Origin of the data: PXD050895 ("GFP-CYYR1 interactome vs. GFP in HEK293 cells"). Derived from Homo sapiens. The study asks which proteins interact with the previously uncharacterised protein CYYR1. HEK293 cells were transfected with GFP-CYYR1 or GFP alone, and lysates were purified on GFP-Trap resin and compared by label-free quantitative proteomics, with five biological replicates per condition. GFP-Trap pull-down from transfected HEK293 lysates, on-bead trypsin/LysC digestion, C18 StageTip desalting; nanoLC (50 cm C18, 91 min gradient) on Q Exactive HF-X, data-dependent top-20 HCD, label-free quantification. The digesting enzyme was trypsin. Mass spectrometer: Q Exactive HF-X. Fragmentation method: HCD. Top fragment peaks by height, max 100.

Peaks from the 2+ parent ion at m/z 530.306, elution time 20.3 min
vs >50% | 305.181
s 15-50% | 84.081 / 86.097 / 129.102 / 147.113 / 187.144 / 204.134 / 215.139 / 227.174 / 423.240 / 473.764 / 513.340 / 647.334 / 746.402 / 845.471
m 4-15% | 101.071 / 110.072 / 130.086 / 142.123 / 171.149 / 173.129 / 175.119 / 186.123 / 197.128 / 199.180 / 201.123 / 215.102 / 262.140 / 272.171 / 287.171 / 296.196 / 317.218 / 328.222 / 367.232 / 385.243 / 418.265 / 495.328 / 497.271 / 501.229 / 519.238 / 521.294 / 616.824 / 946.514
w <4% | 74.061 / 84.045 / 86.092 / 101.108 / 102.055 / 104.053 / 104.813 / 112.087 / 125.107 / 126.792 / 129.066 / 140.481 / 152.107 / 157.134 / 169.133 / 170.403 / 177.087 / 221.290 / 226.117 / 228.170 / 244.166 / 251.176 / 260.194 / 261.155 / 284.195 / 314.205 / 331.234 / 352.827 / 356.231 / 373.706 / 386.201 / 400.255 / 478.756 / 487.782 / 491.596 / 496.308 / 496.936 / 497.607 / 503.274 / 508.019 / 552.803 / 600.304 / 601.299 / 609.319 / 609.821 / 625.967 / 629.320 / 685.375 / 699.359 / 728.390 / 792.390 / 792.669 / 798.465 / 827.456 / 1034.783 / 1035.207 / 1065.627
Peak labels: 129.102 is y1-H2O; 86.097 is imm. L/I; 147.113 is y1; 187.144 is a2; 215.139 is b2; 746.402 is y6; 845.471 is y7; 84.081 is imm. K-NH3; 473.764 is y8++; 423.240 is y7++; 647.334 is y5; 296.196 is b3-H2O; 262.140 is y2; 197.128 is b2-H2O; 130.086 is y1-NH3; 519.238 is y4; 521.294 is precursor-H2O++; 501.229 is y4-H2O; 101.071 is imm. Q; 946.514 is y8; 728.390 is y6-H2O; 314.205 is b3; 101.108 is imm. K; 84.045 is imm. E-H2O; 373.706 is y6++; 386.201 is internal KQE; 74.061 is imm. T; 102.055 is imm. E; 798.465 is b7; 356.231 is internal VKQ; 827.456 is y7-H2O; 629.320 is y5-H2O
Peptide call: LTVVKQEDK - 0.99
Modified residues: none; Elemental formula: C46H82N12O16; Intensity explained: 48%; Backbone bonds with an ion: 7 of 8; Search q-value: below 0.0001; From protein: Protein transport protein Sec24C (SEC24C, P53992); Position in protein: 1049-1057; Species: Homo sapiens; Measured neutral mass: 1058.597 Da